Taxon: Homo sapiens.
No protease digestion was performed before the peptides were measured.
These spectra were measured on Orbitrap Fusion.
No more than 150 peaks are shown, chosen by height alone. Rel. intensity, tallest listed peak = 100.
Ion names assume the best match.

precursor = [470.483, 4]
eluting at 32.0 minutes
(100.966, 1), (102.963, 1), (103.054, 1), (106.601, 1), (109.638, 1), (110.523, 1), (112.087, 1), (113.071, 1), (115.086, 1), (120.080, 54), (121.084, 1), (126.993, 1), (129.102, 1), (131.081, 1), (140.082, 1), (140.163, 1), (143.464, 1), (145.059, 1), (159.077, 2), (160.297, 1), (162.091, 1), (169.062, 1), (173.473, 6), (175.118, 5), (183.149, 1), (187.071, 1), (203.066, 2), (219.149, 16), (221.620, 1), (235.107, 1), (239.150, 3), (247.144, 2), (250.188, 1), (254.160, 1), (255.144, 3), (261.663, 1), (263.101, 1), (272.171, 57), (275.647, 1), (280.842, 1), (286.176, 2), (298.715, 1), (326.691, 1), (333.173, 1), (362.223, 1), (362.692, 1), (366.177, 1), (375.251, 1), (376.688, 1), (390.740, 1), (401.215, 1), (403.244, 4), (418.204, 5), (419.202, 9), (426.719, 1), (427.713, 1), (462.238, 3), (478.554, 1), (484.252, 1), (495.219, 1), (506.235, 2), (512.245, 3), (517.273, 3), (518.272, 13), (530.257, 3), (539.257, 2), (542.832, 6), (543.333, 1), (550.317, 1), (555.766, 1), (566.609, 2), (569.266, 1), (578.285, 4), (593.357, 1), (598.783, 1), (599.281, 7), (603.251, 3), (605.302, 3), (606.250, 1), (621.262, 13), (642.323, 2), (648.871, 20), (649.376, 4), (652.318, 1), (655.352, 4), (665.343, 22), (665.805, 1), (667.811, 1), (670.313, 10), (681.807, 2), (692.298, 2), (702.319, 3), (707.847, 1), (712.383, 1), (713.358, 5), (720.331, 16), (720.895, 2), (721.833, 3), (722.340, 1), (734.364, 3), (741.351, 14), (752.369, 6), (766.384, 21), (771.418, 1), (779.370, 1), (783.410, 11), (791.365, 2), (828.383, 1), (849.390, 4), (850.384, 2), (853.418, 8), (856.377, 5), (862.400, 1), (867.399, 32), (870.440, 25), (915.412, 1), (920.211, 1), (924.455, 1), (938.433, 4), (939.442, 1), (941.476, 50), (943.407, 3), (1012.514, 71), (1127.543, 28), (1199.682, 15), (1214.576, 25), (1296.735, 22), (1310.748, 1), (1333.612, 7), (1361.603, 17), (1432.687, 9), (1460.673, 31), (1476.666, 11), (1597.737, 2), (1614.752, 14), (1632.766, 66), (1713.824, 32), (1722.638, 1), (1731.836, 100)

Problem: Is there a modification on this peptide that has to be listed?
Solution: None.

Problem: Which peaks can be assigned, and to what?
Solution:
175.12  y1
272.17  y2
401.22  y3
530.26  y4
783.41  y6
870.44  y7
941.48  y8
1012.51  y9
1127.54  y10
1214.58  y11
1476.67  y13
1632.77  y14
1731.84  y15
247.14  b2
403.24  b3
550.32  b4
665.34  b5
333.17  b5²⁺
752.37  b6
376.69  b6²⁺
867.40  b7
938.43  b8
254.16  y2-H2O
255.14  y2-NH3
512.25  y4-H2O
766.38  y6-NH3
853.42  y7-NH3
426.72  y7-H2O²⁺
924.46  y8-NH3
462.24  y8-H2O²⁺
555.77  y10-NH3²⁺
598.78  y11-H2O²⁺
599.28  y11-NH3²⁺
1614.75  y14-H2O
1713.82  y15-H2O
734.36  b6-H2O
849.39  b7-H2O
219.15  a2
375.25  a3
131.08  internal-AS-CO
159.08  internal-AS
187.07  internal-DA
203.07  internal-DS
235.11  internal-FD-CO
263.10  internal-FD
419.20  internal-RFD
506.24  internal-RFDS
518.27  internal-VRFD
112.09  imm. R-NH3
120.08  imm. F
121.08  imm. F+i
939.44  b8+i

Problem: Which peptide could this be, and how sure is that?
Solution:
1. FVRFDSDAASPREEPR (confidence 99%)